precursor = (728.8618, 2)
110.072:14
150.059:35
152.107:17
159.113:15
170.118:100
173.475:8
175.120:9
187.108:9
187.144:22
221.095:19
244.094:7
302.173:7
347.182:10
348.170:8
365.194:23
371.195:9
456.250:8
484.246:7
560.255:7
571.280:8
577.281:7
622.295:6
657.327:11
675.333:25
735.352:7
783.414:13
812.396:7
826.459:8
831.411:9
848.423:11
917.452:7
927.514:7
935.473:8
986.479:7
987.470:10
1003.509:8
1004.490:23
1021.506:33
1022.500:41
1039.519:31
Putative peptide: QVHPDTGISSK[hydroxyisobutyryl]AM
Confidence: 0.90
Next best: -
PTMs: hydroxyisobutyrylation on K11
Elemental formula: C61H101N17O22S
Cleavages seen: 8 of 12
Observed mass: 1455.709 Da
Termini: one end was not made by the enzyme
Order taken from the database: Q1-H3, P4-D5, T6-G7
Peak annotations:
1022.500  b10
150.059  y1
1004.490  b10-H2O
365.194  b3
221.095  y2
110.072  immonium H
848.423  b8
347.182  b3-H2O
831.411  b8-NH3
571.280  internal PDTGIS
935.473  b9
348.170  b3-NH3
560.255  b5-NH3
917.452  b9-H2O
484.246  internal PDTGI
735.352  b7
577.281  b5

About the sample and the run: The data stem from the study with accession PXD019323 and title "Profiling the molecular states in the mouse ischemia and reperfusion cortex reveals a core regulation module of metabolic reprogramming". Taxonomy: Mus musculus. The enzyme used for digestion was trypsin. Data were collected with HCD fragmentation on Q Exactive Plus.